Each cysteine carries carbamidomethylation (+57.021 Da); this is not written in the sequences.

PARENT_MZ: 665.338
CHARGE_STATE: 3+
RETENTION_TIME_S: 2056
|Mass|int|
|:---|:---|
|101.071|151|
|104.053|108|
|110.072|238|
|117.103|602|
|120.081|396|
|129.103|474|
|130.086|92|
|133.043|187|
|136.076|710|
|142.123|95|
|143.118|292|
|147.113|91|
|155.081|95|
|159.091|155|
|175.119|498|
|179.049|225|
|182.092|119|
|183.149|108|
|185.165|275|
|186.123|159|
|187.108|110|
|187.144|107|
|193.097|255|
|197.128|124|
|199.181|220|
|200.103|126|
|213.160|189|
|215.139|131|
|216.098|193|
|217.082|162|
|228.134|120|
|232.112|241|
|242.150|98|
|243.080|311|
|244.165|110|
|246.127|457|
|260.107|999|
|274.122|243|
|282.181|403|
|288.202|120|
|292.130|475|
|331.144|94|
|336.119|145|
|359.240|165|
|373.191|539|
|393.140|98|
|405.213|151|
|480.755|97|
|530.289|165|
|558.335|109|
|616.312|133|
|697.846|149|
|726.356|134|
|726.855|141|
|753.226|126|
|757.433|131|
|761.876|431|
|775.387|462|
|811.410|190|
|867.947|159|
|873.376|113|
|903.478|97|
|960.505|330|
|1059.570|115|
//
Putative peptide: VCLVAGYGDVGKGCAQALR (99%)
Modified residues: only the fixed ones
Molecular formula: C84H140N26O26S2
Calculated mass: 1992.9874 Da
Observed mass: 1992.992 Da
Marked peaks: 175.119 [y1]; 288.202 [y2]; 359.240 [y3]; 558.335 [y5]; 775.387 [y7]; 903.478 [y8]; 960.505 [y9]; 480.755 [y9++]; 1059.570 [y10]; 530.289 [y10++]; 616.312 [y12++]; 697.846 [y13++]; 726.356 [y14++]; 761.876 [y15++]; 811.410 [y16++]; 867.947 [y17++]; 260.107 [b2]; 373.191 [b3]; 232.112 [a2]; 185.165 [internal LV-CO]; 186.123 [internal GK]; 200.103 [internal AQ]; 213.160 [internal LV]; 228.134 [internal VAG]; 246.127 [internal CL-CO]; 274.122 [internal CL]; 292.130 [internal AGY]; 336.119 [internal YGD]; 393.140 [internal GYGD]; 101.071 [imm Q]; 133.043 [imm C(cam)]; 136.076 [imm Y]; 726.855 [y14++ iso1]

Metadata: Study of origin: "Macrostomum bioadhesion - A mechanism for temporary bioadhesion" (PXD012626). Organism of origin: Macrostomum lignano. The sample: strain: DV1. Digestion was done with trypsin. Acquisition: HCD on Q Exactive.